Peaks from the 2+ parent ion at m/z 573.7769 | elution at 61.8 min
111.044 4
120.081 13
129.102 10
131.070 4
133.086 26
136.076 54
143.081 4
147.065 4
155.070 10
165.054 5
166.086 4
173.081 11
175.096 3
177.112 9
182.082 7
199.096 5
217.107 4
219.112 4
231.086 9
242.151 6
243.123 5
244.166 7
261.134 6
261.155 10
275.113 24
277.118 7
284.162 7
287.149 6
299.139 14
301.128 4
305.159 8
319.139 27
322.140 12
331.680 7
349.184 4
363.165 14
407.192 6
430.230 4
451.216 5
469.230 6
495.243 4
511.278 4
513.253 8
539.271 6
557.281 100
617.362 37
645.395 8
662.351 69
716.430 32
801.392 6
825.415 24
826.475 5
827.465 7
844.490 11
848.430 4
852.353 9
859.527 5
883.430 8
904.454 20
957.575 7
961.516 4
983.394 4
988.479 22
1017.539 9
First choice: SAYYPSSFPK
Estimated confidence: 90%
Modifications: none | Chemical formula: C55H75N11O16 | Calculated monoisotopic mass: 1145.5393 Da | Mass error: -0.1 ppm | Cleavages seen: 4 of 9 | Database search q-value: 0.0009 | Source protein: Transmembrane protein 119 (TMEM119, Q4V9L6) | Taxon: Homo sapiens | Observed mass: 1145.539 Da
Assignments:
  662.35 y6
  136.08 imm Y
  825.42 y7
  988.48 y8
  120.08 imm F
  322.14 b3
  129.10 y1-H2O
  244.17 y2
  331.68 y6++

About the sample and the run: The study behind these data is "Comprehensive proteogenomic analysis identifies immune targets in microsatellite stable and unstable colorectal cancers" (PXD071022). Organism of origin: Homo sapiens. Conditions of this sample: material: primary tumor tissue (colon); clinical group: colorectal adenocarcinoma; extract: HLA class I peptides (W6/32 immunoprecipitation). Peptides analyzed as is, no protease digest. The mass spectrometer used for acquisition was Orbitrap Ascend.